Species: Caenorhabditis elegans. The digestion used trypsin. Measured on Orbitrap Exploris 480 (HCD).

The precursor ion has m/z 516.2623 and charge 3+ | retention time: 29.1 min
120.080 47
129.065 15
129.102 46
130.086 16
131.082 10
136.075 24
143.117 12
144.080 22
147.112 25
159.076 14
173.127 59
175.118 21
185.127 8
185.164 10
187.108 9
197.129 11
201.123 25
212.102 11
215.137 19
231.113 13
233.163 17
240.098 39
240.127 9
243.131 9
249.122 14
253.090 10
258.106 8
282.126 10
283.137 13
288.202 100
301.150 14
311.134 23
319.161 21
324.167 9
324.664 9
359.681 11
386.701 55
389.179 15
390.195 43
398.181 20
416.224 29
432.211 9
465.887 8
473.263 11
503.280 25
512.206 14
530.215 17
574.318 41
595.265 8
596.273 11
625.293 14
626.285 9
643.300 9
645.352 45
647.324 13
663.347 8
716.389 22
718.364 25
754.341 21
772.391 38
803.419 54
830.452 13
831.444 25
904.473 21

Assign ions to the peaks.
- y1 +K, 147.112
- y3 +GD, 319.161
- y4 +A, 390.195
- y5 +I, 503.280
- y6 +A, 574.318
- y7 +A, 645.352
- y8 +A, 716.389
- y9 +S, 803.419
- y10 +T, 904.473
- b2 +EQ, 258.106
- b5 +ASN, 530.215
- b6 +I, 643.300
- y1-H2O, 129.102
- y1-NH3, 130.086
- b2-H2O, 240.098
- b3-H2O, 311.134
- b5-H2O, 512.206
- b6-H2O, 625.293
- a3, 301.150

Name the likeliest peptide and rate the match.
1) EQASNITSAAAIAGDK (0.99)

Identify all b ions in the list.
b2, b5 and b6.

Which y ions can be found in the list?
y1, y3, y4, y5, y6, y7, y8, y9 and y10.

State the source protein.
GYF domain-containing protein gyf-1 (gyf-1, Q09237), residues 851 to 866.